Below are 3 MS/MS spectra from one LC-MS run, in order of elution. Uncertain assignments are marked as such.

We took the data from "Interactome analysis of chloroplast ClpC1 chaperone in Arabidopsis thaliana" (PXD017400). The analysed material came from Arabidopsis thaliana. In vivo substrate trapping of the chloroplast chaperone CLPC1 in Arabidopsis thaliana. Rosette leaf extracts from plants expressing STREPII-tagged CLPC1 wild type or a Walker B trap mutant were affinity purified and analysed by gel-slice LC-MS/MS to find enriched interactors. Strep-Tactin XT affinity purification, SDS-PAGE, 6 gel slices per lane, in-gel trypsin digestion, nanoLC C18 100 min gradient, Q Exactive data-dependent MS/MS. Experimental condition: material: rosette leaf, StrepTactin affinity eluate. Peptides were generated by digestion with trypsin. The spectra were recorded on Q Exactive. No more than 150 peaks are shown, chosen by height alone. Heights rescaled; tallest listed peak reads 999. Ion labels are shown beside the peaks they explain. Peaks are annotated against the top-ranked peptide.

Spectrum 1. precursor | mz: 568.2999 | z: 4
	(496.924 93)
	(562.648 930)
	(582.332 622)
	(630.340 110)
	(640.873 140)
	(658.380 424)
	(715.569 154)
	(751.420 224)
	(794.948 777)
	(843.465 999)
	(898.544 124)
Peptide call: unassigned

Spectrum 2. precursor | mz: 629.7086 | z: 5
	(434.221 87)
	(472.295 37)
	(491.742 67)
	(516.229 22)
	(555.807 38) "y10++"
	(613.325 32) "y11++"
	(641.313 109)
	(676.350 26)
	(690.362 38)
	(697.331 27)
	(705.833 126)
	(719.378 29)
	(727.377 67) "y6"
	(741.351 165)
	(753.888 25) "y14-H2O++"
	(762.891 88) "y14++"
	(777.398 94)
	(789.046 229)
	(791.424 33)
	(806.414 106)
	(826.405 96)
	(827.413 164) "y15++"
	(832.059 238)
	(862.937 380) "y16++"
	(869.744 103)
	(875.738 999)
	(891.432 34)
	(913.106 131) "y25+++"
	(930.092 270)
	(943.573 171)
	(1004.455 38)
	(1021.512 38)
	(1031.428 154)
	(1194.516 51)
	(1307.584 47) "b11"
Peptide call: LYMEARPMEEGLAEAIDDGRIGPRDDPK
Match probability: 90%
Chemical formula: C133H214N38O46S2; Mass error: +1.6 ppm; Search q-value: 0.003; Protein's organism: Arabidopsis thaliana

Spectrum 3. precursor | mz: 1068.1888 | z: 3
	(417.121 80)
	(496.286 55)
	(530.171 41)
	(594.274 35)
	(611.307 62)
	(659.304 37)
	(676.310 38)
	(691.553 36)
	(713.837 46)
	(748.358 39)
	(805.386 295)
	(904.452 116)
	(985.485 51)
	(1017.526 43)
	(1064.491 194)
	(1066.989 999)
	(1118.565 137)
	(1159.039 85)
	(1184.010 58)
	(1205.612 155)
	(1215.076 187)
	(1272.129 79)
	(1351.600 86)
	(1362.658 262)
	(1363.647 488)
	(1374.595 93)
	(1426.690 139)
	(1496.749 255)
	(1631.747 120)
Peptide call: not identified